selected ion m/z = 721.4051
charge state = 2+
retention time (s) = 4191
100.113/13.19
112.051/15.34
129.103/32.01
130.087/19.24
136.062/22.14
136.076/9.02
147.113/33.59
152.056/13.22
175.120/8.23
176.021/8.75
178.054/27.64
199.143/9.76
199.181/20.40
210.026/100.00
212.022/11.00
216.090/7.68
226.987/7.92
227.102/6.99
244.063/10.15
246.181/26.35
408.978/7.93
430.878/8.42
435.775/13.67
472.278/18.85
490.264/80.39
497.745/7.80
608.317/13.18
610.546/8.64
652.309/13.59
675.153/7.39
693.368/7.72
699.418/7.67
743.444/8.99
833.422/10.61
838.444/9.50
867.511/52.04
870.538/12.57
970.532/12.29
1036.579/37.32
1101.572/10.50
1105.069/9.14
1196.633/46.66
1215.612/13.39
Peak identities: y1-H2O at 129.103; y1-NH3 at 130.087; y1 at 147.113; a2 at 199.181; y2 at 246.181; y4 at 472.278; y11²⁺ at 608.317; b9 at 970.532; y10 at 1101.572; b11 at 1196.633; y11 at 1215.612
Top candidate: LLNDGTRVTPEVK (0.90)
Elemental formula: C62H108N18O21 | Theoretical neutral mass: 1440.7936 Da | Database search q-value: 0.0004 | Neutral mass: 1440.796 Da

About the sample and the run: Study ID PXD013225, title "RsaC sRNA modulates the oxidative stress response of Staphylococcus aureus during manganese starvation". The biological material was derived from Staphylococcus aureus. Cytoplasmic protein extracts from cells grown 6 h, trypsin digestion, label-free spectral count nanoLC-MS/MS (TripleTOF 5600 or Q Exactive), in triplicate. Sample details: material: cytoplasmic proteins; method: label-free nanoLC-MS/MS. Protease used: trypsin.